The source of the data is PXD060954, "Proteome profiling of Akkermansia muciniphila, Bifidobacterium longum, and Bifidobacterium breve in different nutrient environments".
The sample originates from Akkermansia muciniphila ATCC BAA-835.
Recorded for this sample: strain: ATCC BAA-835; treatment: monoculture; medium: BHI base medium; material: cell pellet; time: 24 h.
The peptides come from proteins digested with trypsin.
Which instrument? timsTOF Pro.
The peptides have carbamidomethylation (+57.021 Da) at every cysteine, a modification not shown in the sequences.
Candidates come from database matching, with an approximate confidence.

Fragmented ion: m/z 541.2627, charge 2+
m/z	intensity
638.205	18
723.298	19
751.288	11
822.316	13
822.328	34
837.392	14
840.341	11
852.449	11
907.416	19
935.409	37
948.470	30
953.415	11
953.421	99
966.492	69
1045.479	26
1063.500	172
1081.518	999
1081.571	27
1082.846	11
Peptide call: DNAAVEIAIK with a calcium ion in place of two protons (+37.947 Da); the site is not settled (confidence 40%)
Ions assigned: y8 (852.449) | y9 (966.492) | b6 (638.205) | b7 (751.288) | b8 (822.328) | b9 (935.409) | y9-H2O (948.470) | a7 (723.298) | a9 (907.416) | precursor (1081.518)